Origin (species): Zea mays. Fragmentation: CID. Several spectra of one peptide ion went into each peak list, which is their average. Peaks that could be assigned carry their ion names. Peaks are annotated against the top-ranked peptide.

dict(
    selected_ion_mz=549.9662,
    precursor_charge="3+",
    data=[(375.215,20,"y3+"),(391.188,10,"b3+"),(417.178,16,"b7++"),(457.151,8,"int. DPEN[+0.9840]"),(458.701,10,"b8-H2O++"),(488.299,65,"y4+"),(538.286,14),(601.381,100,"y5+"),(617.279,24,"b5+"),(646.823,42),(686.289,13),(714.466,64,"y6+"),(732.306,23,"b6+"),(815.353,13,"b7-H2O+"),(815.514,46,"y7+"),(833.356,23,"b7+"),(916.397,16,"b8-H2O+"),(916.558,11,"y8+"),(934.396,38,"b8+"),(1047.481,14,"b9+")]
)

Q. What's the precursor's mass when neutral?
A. 1646.877 Da, obtained as 3 × (m/z − 1.00728).

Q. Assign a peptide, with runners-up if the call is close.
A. FKDPEN[+0.9840]TTLIILDK
Certainty: 99%

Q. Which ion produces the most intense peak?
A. The peak at m/z 601.381 comes from y5+, that is, the last 5 residues (IILDK), charge 1+.

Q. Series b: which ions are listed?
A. b3, b5, b6, b7, b8 and b9.

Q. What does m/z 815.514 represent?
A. That peak, m/z 815.514, is y7+: the last 7 residues (TLIILDK), charge 1+.